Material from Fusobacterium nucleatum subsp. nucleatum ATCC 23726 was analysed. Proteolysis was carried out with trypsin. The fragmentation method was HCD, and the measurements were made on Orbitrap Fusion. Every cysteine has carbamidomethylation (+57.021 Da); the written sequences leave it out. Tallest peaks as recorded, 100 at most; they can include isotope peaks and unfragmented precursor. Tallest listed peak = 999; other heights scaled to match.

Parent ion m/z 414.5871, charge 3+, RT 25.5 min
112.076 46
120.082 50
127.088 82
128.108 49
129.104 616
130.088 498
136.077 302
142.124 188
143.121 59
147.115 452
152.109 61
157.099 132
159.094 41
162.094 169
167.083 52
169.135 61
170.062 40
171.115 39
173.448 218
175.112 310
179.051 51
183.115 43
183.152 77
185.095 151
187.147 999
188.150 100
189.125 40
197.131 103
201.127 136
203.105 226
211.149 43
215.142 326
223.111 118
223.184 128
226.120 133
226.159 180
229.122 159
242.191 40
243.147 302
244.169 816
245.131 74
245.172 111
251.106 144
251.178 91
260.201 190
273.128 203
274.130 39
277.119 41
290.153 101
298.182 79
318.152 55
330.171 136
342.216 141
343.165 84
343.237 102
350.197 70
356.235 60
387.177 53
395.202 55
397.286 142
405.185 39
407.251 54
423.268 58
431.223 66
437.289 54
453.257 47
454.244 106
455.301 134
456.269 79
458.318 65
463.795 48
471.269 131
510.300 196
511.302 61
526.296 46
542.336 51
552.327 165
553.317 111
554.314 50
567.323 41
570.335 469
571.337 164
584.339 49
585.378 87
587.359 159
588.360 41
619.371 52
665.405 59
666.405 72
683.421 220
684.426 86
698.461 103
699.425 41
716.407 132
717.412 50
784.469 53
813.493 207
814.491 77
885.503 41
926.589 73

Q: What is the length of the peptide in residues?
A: Length: 11 residues.

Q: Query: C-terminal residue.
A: Lysine (K)

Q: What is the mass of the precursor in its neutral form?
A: It is 1240.739 Da, since (m/z − 1.00728) × 3 gives that value.

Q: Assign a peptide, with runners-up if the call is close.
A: ITTLDLNKVPK
How sure: 99%
Also possible: n/a

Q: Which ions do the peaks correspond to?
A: 129.104: y1-H2O; 130.088: y1-NH3; 147.115: y1; 187.147: a2; 188.150: a2 iso1; 197.131: b2-H2O; 215.142: b2; 226.159: y2-H2O; 244.169: y2; 245.172: y2 iso1; 298.182: b3-H2O; 330.171: internal TLD; 342.216: internal NKV; 343.165: internal DLN; 343.237: y3; 356.235: internal LNK; 407.251: y7²⁺; 455.301: internal LNKV; 463.795: y8²⁺; 526.296: b5-H2O; 585.378: y5; 698.461: y6; 813.493: y7; 814.491: y7 iso1; 926.589: y8

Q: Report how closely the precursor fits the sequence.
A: Calculation gives m/z 414.5870, hence an error of +0.3 ppm.